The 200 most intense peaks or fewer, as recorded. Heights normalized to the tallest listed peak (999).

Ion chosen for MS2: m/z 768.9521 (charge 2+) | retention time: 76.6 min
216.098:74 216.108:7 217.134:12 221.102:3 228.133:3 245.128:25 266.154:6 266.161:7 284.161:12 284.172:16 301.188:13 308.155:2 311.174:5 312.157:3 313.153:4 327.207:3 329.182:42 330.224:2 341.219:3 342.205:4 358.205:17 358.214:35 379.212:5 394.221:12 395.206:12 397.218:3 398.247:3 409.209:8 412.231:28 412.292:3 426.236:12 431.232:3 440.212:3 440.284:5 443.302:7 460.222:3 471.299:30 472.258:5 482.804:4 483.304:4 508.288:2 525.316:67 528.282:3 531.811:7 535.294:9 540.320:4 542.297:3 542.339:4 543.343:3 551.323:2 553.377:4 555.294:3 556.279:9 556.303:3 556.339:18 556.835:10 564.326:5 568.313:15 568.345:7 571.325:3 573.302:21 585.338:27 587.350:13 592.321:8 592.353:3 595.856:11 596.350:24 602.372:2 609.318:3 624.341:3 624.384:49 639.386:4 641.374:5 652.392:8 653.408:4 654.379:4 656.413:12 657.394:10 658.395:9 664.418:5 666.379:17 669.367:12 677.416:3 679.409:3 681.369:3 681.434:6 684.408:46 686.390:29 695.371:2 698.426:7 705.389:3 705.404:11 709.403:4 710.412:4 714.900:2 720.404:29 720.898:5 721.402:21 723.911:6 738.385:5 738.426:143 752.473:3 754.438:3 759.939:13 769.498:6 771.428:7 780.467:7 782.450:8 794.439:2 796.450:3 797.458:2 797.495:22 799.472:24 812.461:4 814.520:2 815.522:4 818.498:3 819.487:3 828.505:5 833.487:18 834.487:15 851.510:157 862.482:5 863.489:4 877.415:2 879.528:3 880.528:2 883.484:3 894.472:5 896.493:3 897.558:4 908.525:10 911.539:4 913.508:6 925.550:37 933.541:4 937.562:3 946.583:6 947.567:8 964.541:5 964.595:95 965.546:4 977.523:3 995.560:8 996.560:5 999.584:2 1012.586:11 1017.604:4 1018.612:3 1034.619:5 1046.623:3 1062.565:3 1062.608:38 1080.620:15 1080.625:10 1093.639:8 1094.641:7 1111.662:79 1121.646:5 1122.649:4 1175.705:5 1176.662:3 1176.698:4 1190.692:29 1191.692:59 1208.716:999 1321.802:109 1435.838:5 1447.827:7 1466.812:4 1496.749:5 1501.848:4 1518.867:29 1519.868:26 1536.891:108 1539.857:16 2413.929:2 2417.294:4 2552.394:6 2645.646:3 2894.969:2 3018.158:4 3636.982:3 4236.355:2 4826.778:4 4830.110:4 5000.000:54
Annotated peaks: 284.172 is y2; 412.231 is y3; 525.316 is y4; 624.384 is y5; 738.426 is y6; 851.510 is y7; 964.595 is y8; 482.804 is y8 2+; 1111.662 is y9; 556.339 is y9 2+; 1208.716 is y10; 1321.802 is y11; 1435.838 is y12; 216.098 is b2; 329.182 is b3; 426.236 is b4; 573.302 is b5; 686.390 is b6; 799.472 is b7; 913.508 is b8; 1012.586 is b9; 266.161 is y2-H2O; 394.221 is y3-H2O; 395.206 is y3-NH3; 508.288 is y4-NH3; 947.567 is y8-NH3; 1191.692 is y10-NH3; 596.350 is y10-NH3 2+; 311.174 is b3-H2O; 312.157 is b3-NH3; 409.209 is b4-NH3; 555.294 is b5-H2O; 556.279 is b5-NH3; 669.367 is b6-NH3; 782.450 is b7-NH3; 896.493 is b8-NH3; 995.560 is b9-NH3; 301.188 is a3; 658.395 is a6; 759.939 is p-H2O 2+; 1536.891 is p; 217.134 is internal PF-CO; 228.133 is internal NI; 245.128 is internal PF; 341.219 is internal LLN; 358.214 is internal IPF; 379.212 is internal LQH; 440.284 is internal LLNV; 471.299 is internal IPFL; 472.258 is internal NIPF; 585.338 is internal PFLLN; 684.408 is internal PFLLNV; 483.304 is y8 2+ isotope; 996.560 is b9-NH3 isotope
Call: TNIPFLLNVLQHK
Match confidence: 0.99
Mods: none
Monoisotopic mass: 1535.8824 Da
Precursor error: +4.7 ppm
Backbone bonds with an ion: 11 of 12
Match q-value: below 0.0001

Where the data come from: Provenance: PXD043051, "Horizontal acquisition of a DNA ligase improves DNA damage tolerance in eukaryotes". The sample derives from Adineta vaga. Conditions of this sample: material: whole animal soluble protein extract. The protease here was trypsin. MS used: timsTOF Pro.